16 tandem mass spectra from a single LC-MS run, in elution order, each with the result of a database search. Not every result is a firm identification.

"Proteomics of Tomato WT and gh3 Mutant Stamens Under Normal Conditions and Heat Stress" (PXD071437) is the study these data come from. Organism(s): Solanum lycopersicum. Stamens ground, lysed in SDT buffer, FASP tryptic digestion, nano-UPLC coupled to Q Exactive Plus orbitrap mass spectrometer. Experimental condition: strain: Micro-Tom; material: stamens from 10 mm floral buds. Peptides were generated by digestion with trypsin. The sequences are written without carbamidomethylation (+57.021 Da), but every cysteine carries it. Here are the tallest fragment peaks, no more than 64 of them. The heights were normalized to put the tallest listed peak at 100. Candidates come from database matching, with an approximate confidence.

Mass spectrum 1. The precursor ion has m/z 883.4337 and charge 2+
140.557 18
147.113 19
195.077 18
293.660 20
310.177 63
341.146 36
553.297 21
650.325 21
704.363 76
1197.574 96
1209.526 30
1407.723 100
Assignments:
147.113	y1 +K
310.177	y2 +Y
553.297	y4 +KD
1197.574	y11
1407.723	y13 +PL
704.363	y13^2+
341.146	b3-H2O
Proposed sequence: ETQPLGTAAQTDKDYK (fairly confident, 90%)
Stretches of unproven order: E1-Q3, P4-L5, G6-D12, K13-D14

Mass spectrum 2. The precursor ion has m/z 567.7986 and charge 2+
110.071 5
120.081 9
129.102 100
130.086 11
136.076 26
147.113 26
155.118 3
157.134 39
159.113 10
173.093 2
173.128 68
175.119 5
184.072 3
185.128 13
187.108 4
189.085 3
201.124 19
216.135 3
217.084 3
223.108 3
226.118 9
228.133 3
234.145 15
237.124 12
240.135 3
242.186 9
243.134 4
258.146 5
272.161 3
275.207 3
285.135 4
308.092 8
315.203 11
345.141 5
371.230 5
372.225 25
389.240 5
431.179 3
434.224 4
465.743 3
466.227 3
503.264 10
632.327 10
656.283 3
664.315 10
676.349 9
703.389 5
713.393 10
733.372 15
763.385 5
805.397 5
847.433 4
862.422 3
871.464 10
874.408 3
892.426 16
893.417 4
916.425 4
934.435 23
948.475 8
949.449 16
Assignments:
147.113	y1 +K
372.225	y3 +PQ
503.264	y4 +M
847.433	y8
948.475	y9 +T
187.108	b2 +VS
632.327	b7
129.102	y1-H2O
130.086	y1-NH3
258.146	y2-NH3
465.743	y9-H2O^2+
466.227	y9-NH3^2+
159.113	a2
Proposed sequence: VSTGSSIMPQK (leaning, 75%)

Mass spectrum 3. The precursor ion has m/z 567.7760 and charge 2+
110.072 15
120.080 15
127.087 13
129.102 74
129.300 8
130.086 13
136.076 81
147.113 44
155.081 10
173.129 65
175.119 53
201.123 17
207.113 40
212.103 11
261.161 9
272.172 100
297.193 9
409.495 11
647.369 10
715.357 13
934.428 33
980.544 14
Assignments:
175.119	y1 +R
272.172	y2 +P
934.428	y8
201.123	b2 +SL
173.129	a2
136.076	imm(Y)
Proposed sequence: SLGYTEPDPR (doubtful, 35%)

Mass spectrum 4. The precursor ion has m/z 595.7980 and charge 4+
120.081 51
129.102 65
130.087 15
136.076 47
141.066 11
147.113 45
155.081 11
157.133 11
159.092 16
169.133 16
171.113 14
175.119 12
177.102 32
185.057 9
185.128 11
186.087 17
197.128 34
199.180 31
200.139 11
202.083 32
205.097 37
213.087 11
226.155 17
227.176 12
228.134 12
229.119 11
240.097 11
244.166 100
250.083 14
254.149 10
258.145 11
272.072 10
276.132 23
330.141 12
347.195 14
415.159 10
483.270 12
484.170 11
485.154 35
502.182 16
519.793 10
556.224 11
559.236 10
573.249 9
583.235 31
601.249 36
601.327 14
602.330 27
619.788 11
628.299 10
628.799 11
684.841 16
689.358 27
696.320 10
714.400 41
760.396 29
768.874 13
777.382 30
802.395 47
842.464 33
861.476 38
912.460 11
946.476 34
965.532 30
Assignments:
147.113	y1 +K
347.195	y3 +AE
628.299	y11^2+
684.841	y12^2+ +L
777.382	y14^2+ +AN
502.182	b4
601.249	b5 +V
129.102	y1-H2O
130.087	y1-NH3
258.145	y2-H2O
619.788	y11-NH3^2+
768.874	y14-NH3^2+
240.097	b2-H2O
484.170	b4-H2O
485.154	b4-NH3
583.235	b5-H2O
696.320	b6-H2O
573.249	a5
628.799	y11^2+ isotope
Proposed sequence: QEEDVIIANLDADNHKDLAEK (fairly confident, 90%)
Organism: Solanum lycopersicum; Stretches of unproven order: Q1-D4, A8-N9, D11-L18, A19-E20
Another precursor seems to contribute: MNWASLGAGER [z=2] - y1 175.119, y6 602.330, y7 689.358, y8 760.396, y9 946.476

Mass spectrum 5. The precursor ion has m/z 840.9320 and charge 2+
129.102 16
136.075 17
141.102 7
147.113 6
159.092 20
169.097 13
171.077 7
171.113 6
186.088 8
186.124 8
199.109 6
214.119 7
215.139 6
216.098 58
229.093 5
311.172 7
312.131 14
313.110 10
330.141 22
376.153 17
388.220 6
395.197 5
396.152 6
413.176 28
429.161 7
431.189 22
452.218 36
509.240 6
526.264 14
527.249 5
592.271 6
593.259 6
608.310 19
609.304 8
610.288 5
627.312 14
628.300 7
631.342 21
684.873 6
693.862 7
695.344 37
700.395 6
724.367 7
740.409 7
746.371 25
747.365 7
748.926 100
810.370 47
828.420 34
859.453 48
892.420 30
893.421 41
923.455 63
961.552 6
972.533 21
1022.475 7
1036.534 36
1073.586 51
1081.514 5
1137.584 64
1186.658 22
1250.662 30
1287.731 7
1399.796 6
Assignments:
147.113	y1 +K
395.197	y3 +M[+15.9949]T
452.218	y4 +G
608.310	y6 +GV
695.344	y7 +S
810.370	y8 +D
923.455	y9 +I
1036.534	y10 +I
1137.584	y11 +T
1250.662	y12 +L
216.098	b2 +TN
330.141	b3 +N
431.189	b4 +T
129.102	y1-H2O
388.220	y4-CH4SO
631.342	y7-CH4SO
746.371	y8-CH4SO
859.453	y9-CH4SO
972.533	y10-CH4SO
1073.586	y11-CH4SO
312.131	b3-H2O
413.176	b4-H2O
526.264	b5-H2O
527.249	b5-NH3
627.312	b6-H2O
628.300	b6-NH3
214.119	int GVG
215.139	int TL
229.093	int NN
Proposed sequence: TNNTLTIIDSGVGM[+15.9949]TK (fairly confident, 90%)
Organism: Solanum lycopersicum; Stretches of unproven order: T1-N2, G11-V12, M14-T15

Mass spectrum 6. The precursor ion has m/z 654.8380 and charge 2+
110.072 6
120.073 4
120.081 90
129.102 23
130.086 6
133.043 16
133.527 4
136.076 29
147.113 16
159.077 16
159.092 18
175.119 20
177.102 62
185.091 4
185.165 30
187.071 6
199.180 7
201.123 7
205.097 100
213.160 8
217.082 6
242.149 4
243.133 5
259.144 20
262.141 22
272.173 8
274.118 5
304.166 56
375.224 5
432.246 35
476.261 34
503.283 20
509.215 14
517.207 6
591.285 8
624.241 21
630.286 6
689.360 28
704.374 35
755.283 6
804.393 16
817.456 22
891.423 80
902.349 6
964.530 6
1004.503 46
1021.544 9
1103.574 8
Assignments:
175.119	y1 +R
272.173	y2 +P
476.261	y4 +GF
591.285	y5 +D
704.374	y6 +L
817.456	y7 +I
964.530	y8 +F
1021.544	y9 +G
187.071	b2 +GE
159.077	a2
120.081	imm(F)
Proposed sequence: GETGFILDGFPR (fairly confident, 90%)
Organism: Solanum lycopersicum; Stretches of unproven order: G1-E2, G9-F10

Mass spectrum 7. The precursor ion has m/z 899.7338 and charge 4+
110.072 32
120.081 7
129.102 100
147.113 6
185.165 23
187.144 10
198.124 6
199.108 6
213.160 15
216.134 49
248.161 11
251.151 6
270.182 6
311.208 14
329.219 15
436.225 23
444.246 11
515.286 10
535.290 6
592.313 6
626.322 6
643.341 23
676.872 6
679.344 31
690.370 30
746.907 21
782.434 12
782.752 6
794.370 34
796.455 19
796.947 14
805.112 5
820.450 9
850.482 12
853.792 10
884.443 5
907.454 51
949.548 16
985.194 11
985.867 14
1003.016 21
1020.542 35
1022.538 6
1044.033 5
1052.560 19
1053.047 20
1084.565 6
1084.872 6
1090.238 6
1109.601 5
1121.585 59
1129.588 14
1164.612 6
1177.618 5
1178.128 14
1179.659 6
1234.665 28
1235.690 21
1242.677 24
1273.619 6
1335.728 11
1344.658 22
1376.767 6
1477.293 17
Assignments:
147.113	y1 +K
248.161	y2 +T
436.225	y4 +GM
535.290	y5 +V
592.313	y6 +G
679.344	y7 +S
794.370	y8 +D
907.454	y9 +I
1020.542	y10 +I
1121.585	y11 +T
1234.665	y12 +L
1335.728	y13 +T
1003.016	y19^2+
1052.560	y20^2+ +V
1177.618	y22^2+ +HI
1477.293	y27^2+
985.194	y27^3+
216.134	b2 +SK
329.219	b3 +L
444.246	b4 +D
515.286	b5 +A
643.341	b6 +Q
1129.588	b10
1242.677	b11 +I
690.370	b12^2+ +H
746.907	b13^2+ +I
796.455	b14^2+ +V
129.102	y1-H2O
1044.033	y20-NH3^2+
198.124	b2-H2O
199.108	b2-NH3
311.208	b3-H2O
626.322	b6-NH3
185.165	int IV-CO
213.160	int IV
251.151	int IH
110.072	imm(H)
120.081	imm(F)
1178.128	y22^2+ isotope
Proposed sequence: SKLDAQPELFIHIVPDKTNNTLTIIDSGVGMTK (confident, 99%)
Organism: Solanum lycopersicum; Stretches of unproven order: S1-K2, P7-F10, P15-N20, G30-M31

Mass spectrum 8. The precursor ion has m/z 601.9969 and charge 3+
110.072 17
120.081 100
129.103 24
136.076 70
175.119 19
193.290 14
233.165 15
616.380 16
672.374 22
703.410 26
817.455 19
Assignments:
175.119	y1 +R
616.380	y5
703.410	y6 +S
817.455	y7 +N
672.374	b6
120.081	imm(F)
Proposed sequence: FPSQLVPAFNSSLQLR (fairly confident, 90%)
Organism: Solanum lycopersicum; Stretches of unproven order: F1-V6, P7-F9, S12-L15

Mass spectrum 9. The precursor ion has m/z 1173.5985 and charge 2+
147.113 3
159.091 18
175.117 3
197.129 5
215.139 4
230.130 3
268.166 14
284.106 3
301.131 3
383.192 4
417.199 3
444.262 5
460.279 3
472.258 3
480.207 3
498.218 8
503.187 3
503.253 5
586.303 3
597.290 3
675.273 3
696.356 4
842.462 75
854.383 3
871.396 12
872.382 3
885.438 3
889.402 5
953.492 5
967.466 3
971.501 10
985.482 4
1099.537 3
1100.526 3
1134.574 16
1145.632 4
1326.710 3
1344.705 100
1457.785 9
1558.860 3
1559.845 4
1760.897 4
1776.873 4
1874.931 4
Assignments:
147.113	y1 +K
460.279	y4 +DVV
842.462	y8
971.501	y9 +E
1134.574	y10 +Y
1344.705	y12 +PI
1457.785	y13 +L
1558.860	y14 +T
1760.897	y16 +SD
1874.931	y17 +N
215.139	b2 +IT
472.258	b4 +AW
586.303	b5 +N
889.402	b8 +SDT
1099.537	b10 +LP
953.492	y9-H2O
1326.710	y12-H2O
197.129	b2-H2O
268.166	b3-H2O
871.396	b8-H2O
872.382	b8-NH3
985.482	b9-NH3
444.262	a4
301.131	int WN
383.192	int PGLD
417.199	int SDTL
498.218	int PGLDD
503.187	int WNSD
503.253	int PIYE
597.290	int PGLDDV
159.091	imm(W)
Proposed sequence: ITAWNSDTLPIYEPGLDDVVK (confident, 99%)
Organism: Solanum lycopersicum; Stretches of unproven order: I1-T2, A3-W4, S6-D7, P14-D17, D18-V20

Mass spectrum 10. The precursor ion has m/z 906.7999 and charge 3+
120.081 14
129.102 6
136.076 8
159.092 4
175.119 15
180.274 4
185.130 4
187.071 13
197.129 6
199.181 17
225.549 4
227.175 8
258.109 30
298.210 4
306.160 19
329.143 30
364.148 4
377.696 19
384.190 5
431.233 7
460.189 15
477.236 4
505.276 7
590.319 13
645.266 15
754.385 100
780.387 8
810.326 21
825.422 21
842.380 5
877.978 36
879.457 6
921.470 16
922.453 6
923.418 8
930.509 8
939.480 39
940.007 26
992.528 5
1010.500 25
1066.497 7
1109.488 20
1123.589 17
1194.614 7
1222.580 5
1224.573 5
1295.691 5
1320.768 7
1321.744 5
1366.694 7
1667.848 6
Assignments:
175.119	y1 +R
431.233	y3 +QQ
754.385	y6 +PPE
377.696	y6^2+
825.422	y7 +A
1010.500	y9 +AN
1123.589	y10 +L
1194.614	y11 +A
1295.691	y12 +T
1366.694	y13 +A
1667.848	y16 +STL
187.071	b2 +DA
258.109	b3 +A
329.143	b4 +A
460.189	b5 +M
645.266	b7 +GQ
922.453	y8-NH3
930.509	y18-H2O^2+
1222.580	b13-NH3
185.130	int LA
197.129	int PV
Proposed sequence: DAAAMGQPVPISTLATALANAPPEQQR (confident, 99%)
Organism: Solanum lycopersicum; Stretches of unproven order: D1-A2, G6-Q7, P8-I11, S12-L14, A19-N20, P22-E24

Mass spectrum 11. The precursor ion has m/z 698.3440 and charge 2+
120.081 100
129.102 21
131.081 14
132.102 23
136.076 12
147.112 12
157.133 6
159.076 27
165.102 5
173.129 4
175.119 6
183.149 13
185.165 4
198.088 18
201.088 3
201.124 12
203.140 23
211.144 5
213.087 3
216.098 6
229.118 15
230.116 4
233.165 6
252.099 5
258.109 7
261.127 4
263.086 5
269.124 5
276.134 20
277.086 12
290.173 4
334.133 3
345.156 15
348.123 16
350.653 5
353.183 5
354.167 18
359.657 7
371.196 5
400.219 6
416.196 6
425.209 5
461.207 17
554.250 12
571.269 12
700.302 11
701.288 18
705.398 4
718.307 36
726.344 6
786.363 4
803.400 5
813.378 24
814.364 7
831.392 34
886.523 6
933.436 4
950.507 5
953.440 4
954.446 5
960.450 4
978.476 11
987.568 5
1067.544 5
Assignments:
132.102	y1 +L
203.140	y2 +A
290.173	y3 +S
954.446	y8
258.109	b2 +QE
371.196	b3 +L
571.269	b5 +AE
718.307	b6 +M[+15.9949]
831.392	b7 +I
978.476	b8 +F
400.219	y4-H2O
353.183	b3-H2O
354.167	b3-NH3
425.209	b4-NH3
554.250	b5-NH3
700.302	b6-H2O
701.288	b6-NH3
813.378	b7-H2O
814.364	b7-NH3
960.450	b8-H2O
230.116	a2
803.400	a7
131.081	int SA-CO
159.076	int SA
198.088	int QS-H2O
201.088	int AE
216.098	int QS
261.127	int M[+15.9949]I
276.134	int FQ
277.086	int EM[+15.9949]
348.123	int AEM[+15.9949]
461.207	int LAEM[+15.9949]
120.081	imm(F)
Proposed sequence: QELAEM[+15.9949]IFQSAL (confident, 99%)
Organism: Solanum lycopersicum; Stretches of unproven order: Q1-E2

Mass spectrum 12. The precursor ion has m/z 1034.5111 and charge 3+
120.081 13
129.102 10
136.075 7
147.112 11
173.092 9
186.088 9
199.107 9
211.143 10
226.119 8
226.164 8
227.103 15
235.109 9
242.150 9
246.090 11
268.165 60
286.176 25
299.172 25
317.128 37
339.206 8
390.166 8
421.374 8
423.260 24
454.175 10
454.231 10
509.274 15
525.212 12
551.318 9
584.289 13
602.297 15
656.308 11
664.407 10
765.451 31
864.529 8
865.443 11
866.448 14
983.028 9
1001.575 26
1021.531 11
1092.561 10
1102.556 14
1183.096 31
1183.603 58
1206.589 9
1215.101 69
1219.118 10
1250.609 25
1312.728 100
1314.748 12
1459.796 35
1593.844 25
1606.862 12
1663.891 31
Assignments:
147.112	y1 +K
423.260	y3 +YL
551.318	y4 +Q
664.407	y5 +L
765.451	y6 +T
1001.575	y8 +HV
1312.728	y11 +PVD
1459.796	y12 +F
1606.862	y13 +F
1663.891	y14 +G
1215.101	y21^2+
1250.609	y22^2+ +A
173.092	b2 +AT
286.176	b3 +I
602.297	b6 +ANM
129.102	y1-H2O
1183.096	y21-CH4SO^2+
1206.589	y21-NH3^2+
268.165	b3-H2O
339.206	b4-H2O
454.231	b5-NH3
584.289	b6-H2O
656.308	b7-NH3
186.088	int AN
199.107	int PE-CO
227.103	int PE
242.150	int LQ
246.090	int NM
299.172	int IAN
317.128	int ANM
390.166	int PEY
120.081	imm(F)
136.075	imm(Y)
1183.603	y21-CH4SO^2+ isotope
Proposed sequence: ATIANMAPEYGATM[+15.9949]GFFPVDHVTLQYLK (confident, 98%)
Organism: Solanum lycopersicum; Stretches of unproven order: A1-T2, A4-M6, P8-M14, P18-D20, H21-V22, Y26-L27

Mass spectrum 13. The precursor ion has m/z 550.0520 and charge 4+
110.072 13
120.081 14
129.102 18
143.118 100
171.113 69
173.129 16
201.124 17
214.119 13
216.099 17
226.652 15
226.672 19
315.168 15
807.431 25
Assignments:
807.431	y13^2+
171.113	b2 +VA
129.102	y1-H2O
143.118	a2
173.129	int TV-CO
201.124	int TV
214.119	int VN
216.099	int NT
315.168	int VNT
110.072	imm(H)
120.081	imm(F)
Proposed sequence: VAVNTVIQDEKDFLDHIIK (tentative, 60%)

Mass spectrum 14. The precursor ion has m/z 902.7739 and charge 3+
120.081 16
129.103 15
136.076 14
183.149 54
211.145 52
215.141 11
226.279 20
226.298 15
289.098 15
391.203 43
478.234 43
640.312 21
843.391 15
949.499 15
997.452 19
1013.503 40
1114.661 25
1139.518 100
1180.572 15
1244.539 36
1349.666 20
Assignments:
391.203	y3 +PM[+15.9949]K
478.234	y4 +S
843.391	y7 +TTY
1013.503	y9 +GI
640.312	b5
997.452	b8 +PME
1139.518	b10 +AA
1349.666	b12 +PL
129.103	y1-H2O
949.499	y9-CH4SO
1180.572	y11-CH4SO
183.149	int LP-CO
211.145	int LP
215.141	int IT
289.098	int CAG
136.076	imm(Y)
Proposed sequence: WPENLPMEAAPLLCAGITTYSPM[+15.9949]K (fairly confident, 90%)
Organism: Solanum lycopersicum; Stretches of unproven order: W1-L5, P6-E8, P11-L12, L13-A15, G16-I17, T18-Y20, P22-K24

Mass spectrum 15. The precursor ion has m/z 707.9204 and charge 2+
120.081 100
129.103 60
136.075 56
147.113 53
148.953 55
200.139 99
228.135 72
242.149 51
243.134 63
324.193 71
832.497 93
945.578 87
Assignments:
147.113	y1 +K
832.497	y8
945.578	y9 +L
228.135	b2 +QV
129.103	y1-H2O
324.193	b3-NH3
200.139	a2
242.149	int LGA
243.134	int LE
Proposed sequence: QVLELGALTVLMK (fairly confident, 90%)
Organism: Solanum lycopersicum; Stretches of unproven order: Q1-V2, L3-E4, G6-M12

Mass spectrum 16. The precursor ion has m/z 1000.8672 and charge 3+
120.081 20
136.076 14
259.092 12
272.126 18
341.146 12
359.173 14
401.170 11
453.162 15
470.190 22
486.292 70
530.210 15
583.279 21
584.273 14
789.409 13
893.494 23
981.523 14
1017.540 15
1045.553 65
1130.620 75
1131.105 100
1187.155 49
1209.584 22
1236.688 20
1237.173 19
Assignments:
486.292	y4
981.523	y17^2+
1045.553	y19^2+ +GA
1130.620	y21^2+ +GL
1187.155	y22^2+ +L
1236.688	y23^2+ +V
259.092	int EE
136.076	imm(Y)
Proposed sequence: NGVEEVLGLGALSDYEKEGLEALKPELK (tentative, 60%)